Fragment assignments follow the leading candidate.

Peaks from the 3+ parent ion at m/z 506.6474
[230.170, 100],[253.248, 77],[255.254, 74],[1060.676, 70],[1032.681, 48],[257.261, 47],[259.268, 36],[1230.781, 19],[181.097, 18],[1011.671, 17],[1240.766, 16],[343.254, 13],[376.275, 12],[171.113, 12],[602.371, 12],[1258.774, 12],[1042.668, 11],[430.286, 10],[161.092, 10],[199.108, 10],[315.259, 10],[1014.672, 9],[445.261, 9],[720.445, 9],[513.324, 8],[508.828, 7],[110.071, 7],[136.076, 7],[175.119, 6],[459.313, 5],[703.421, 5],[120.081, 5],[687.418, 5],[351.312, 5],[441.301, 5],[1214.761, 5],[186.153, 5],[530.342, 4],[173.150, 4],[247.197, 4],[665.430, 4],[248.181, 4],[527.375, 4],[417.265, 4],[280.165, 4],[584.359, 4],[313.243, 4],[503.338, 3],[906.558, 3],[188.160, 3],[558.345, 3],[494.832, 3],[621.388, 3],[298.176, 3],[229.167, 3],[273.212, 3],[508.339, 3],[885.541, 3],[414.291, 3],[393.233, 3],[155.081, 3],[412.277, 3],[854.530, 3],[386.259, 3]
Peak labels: y2+ +AA at 161.092, b1+ +[+229.1629]-L at 343.254, b2+ +S at 430.286, b4+ +TA at 602.371, b5+ +T at 703.421, b6+ +K[+229.1629] at 1060.676, b8+ +PT at 1258.774, b2-H2O+ at 412.277, b3-H2O+ at 513.324, b4-H2O+ at 584.359, b6-H2O+ at 1042.668, b8-H2O+ at 1240.766, a1+ at 315.259, a3+ at 503.338, a6+ at 1032.681, a8+ at 1230.781, int(PTV-H2O) at 280.165, int(PTV) at 298.176, tag ion at 230.170
Candidate: [+229.1629]-LSTATK[+229.1629]PTVAA (prob. 99%)
Precursor mass error: -1.8 ppm
Bonds covered: 7 of 10
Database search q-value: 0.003
From protein: 40S ribosomal protein S6 (KIW84_072990, A0A9D4VMF3)
Position in protein: 239-249
Taxon: Pisum sativum
Order taken from the database: T3-A4, P7-T8

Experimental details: The sample under study is from Lathyrus oleraceus subsp. oleraceus. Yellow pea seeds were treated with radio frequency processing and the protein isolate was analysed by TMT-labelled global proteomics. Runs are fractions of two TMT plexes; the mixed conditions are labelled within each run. Experimental condition: material: seed protein isolate. The digest was prepared with trypsin. MS used: Q Exactive.